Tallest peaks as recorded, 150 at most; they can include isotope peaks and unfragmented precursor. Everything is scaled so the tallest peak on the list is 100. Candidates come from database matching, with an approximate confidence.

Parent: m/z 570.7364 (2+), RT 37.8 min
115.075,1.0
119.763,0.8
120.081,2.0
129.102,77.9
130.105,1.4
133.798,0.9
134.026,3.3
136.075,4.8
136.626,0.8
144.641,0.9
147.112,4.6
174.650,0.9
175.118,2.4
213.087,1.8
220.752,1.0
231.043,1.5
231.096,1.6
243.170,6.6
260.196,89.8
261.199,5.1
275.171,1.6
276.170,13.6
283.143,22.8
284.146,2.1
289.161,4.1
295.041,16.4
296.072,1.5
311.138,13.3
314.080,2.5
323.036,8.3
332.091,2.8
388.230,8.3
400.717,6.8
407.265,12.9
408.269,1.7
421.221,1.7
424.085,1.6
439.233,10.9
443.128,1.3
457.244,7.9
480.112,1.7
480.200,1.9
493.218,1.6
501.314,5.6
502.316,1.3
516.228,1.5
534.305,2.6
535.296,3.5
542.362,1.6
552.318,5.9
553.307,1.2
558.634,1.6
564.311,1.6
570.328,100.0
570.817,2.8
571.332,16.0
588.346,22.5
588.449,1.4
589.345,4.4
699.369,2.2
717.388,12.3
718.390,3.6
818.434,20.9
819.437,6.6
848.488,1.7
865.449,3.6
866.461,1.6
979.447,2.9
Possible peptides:
* C(+58.01)C(+58.01)TESLVNR | 99%
Modifications: carboxymethylation on C1 and carboxymethylation on C2
Molecular formula: C43H73N13O19S2
Mass error: -0.4 ppm
Matched intensity: 22%
Bond coverage: 8 of 8
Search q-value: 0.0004
Neutral mass: 1139.458 Da
Residues whose order the peaks leave open: none
Assignments:
mz,ion
134.026,a1
175.118,y1
289.161,y2
295.041,a2
323.036,b2
388.230,y3
400.717,y7-H2O++
424.085,b3
501.314,y4
502.316,y4 isotope
588.346,y5
589.345,y5 isotope
717.388,y6
718.390,y6 isotope
818.434,y7
819.437,y7 isotope
979.447,y8

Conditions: This sample is of Homo sapiens origin. Digestion enzyme: trypsin. Which instrument? Orbitrap Fusion.